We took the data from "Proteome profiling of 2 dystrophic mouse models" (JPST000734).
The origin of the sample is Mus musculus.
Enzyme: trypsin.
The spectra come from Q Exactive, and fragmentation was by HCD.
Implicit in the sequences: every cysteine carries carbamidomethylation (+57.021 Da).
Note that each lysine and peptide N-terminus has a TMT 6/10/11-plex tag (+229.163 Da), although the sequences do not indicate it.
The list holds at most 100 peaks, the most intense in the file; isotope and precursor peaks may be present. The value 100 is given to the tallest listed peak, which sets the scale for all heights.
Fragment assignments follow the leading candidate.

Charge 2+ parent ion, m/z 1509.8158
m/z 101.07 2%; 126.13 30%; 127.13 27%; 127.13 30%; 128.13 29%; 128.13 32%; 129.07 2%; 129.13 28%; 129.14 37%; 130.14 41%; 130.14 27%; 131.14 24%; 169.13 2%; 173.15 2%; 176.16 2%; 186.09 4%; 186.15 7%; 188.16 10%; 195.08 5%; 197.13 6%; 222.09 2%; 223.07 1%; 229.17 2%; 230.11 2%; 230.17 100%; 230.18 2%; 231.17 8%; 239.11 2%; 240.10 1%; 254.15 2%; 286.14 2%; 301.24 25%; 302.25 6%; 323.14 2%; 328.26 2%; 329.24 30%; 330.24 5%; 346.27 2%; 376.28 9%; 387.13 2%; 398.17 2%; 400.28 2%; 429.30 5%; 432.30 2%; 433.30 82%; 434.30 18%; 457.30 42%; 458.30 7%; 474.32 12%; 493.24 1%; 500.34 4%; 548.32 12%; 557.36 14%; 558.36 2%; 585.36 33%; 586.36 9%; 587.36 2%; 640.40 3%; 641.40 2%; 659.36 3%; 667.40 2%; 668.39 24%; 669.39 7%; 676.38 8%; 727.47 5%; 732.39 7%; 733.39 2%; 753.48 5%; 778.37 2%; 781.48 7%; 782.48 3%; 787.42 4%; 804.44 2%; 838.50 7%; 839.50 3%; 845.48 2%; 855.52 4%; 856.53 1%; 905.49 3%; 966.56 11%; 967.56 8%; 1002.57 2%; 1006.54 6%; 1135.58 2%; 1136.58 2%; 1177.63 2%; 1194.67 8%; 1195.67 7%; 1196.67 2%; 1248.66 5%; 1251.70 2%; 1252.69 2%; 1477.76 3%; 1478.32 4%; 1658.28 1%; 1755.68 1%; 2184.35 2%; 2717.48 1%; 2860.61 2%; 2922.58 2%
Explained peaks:
230.17: cleaved tag
433.30: y2
457.30: b2
130.14: reporter
129.14: reporter
585.36: b3
128.13: reporter
127.13: reporter
126.13: reporter
329.24: b1
128.13: reporter
129.13: reporter
127.13: reporter
130.14: reporter
301.24: a1
131.14: reporter
668.39: b4-CH4SO
434.30: y2 isotope
557.36: a3
548.32: y3
966.56: b7-CH4SO
376.28: y1
586.36: b3 isotope
1194.67: b9-CH4SO
231.17: cleaved tag isotope
676.38: y4
967.56: b7-CH4SO isotope
1195.67: b9-CH4SO isotope
732.39: b4
669.39: b4-CH4SO isotope
781.48: b5-CH4SO
838.50: b6-CH4SO
458.30: b2 isotope
302.25: a1 isotope
1006.54: y7
1248.66: y9
330.24: b1 isotope
429.30: a2
186.09: GQ internal
787.42: y5-NH3
782.48: b5-CH4SO isotope
905.49: y6
659.36: y4-NH3
1477.76: y11
839.50: b6-CH4SO isotope
230.11: TQ internal
804.44: y5
1135.58: y8
558.36: a3 isotope
733.39: b4 isotope
1251.70: b10-CH4SO
101.07: Q immonium
1252.69: b10-CH4SO isotope
1136.58: y8 isotope
1196.67: b9-CH4SO 2nd isotope
845.48: b5
587.36: b3 2nd isotope
286.14: IDG internal
Leading candidate: VQQM(+15.99)IGQIDGLITQLETTQQDGK
Estimated confidence: 0.99
PTMs: oxidation on M4
Formula: C123[13C]8H222N32[15N]2O44S
Calculated mass: 3017.6109 Da
Error: +2.0 ppm
Residues the ladder does not order: G6-I12, T13-Q14